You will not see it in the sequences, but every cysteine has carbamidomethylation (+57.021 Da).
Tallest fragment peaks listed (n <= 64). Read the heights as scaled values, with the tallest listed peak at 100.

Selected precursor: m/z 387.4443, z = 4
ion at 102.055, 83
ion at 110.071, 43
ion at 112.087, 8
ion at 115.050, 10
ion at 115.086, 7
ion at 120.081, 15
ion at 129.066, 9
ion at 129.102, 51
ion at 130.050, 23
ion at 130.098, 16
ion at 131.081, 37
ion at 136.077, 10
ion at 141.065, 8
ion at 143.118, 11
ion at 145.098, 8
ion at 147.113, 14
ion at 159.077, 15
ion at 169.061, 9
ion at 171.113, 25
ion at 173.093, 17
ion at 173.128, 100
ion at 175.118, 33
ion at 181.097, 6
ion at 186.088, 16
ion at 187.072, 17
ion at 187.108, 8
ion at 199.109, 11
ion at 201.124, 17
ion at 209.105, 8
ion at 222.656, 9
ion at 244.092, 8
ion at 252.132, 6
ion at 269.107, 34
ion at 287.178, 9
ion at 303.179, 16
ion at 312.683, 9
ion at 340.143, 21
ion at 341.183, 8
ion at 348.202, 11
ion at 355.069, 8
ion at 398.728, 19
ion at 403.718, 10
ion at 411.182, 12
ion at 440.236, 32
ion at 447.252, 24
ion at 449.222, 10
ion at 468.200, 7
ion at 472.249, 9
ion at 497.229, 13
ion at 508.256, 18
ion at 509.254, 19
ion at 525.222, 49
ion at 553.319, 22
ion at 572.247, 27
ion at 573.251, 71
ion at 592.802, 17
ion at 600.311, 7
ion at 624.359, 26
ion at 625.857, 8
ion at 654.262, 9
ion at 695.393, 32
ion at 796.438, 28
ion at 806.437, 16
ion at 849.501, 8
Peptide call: MHAAGGEPTAALHQR
Probability correct: 99%
Modifications: none | Intensity explained: 44% | Bond coverage: 13 of 14 | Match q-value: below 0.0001 | Precursor neutral mass: 1545.748 Da | Residues whose order the peaks leave open: M1-H2
Ions assigned: 175.118: y1; 303.179: y2; 440.236: y3; 553.319: y4; 624.359: y5; 312.683: y5++; 695.393: y6; 348.202: y6++; 796.438: y7; 398.728: y7++; 447.252: y8++; 269.107: b2; 340.143: b3; 411.182: b4; 468.200: b5; 525.222: b6; 654.262: b7; 497.229: a6; 186.088: int AGG; 244.092: int GGE; 341.183: int PTAA; 102.055: imm. E; 110.071: imm. H; 112.087: imm. R-NH3

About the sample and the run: Proteins were proteolysed with trypsin. Fragmentation: HCD; instrument: Orbitrap Exploris 480.